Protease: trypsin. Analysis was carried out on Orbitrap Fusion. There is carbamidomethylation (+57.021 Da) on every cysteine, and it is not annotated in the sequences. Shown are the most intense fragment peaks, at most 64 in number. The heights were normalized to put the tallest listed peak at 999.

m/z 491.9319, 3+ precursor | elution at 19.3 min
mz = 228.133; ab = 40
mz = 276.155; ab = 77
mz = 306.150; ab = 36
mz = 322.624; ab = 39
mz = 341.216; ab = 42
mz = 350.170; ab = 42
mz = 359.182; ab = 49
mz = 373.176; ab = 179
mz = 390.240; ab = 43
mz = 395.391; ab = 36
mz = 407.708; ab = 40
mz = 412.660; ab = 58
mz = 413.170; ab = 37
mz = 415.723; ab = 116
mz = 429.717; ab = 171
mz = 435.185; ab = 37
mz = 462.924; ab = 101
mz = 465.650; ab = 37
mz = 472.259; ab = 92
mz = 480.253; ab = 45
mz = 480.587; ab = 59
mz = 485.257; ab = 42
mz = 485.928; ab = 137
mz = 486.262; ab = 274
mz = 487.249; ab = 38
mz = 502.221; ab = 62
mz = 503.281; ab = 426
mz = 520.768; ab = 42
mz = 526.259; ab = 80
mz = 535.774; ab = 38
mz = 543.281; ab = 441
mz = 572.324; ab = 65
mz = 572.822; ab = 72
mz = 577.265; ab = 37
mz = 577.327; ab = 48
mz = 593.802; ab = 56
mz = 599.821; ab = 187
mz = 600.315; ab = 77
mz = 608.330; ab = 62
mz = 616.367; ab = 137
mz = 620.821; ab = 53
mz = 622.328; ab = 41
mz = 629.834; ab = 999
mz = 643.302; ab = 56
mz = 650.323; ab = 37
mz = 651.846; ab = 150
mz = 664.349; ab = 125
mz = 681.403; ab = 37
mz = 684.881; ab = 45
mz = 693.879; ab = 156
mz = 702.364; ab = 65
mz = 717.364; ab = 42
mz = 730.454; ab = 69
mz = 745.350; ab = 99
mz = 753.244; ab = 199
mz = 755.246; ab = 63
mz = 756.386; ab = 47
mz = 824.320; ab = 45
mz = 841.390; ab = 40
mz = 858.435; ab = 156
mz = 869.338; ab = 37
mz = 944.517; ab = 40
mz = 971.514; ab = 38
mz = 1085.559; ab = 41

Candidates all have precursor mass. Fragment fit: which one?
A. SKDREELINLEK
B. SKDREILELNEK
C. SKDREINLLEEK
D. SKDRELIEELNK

Answer: A
Matched b and y ions by option: 16 for A, 9 for B, 6 for C and 7 for D.

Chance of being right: 99%
Annotated peaks: 228.133 is int(IN), 276.155 is y2, 341.216 is int(LIN), 373.176 is b6^2+, 429.717 is b7^2+, 462.924 is y11^3+, 485.257 is int(EELI), 485.928 is p-H2O^3+, 486.262 is b8^2+, 503.281 is y4, 543.281 is b9^2+, 572.324 is y9^2+, 572.822 is y9^2+ isotope, 599.821 is b10^2+, 616.367 is y5, 620.821 is y10-H2O^2+, 629.834 is y10^2+, 664.349 is b11^2+, 684.881 is y11-H2O^2+, 693.879 is y11^2+, 745.350 is b6, 858.435 is b7, 971.514 is b8, 1085.559 is b9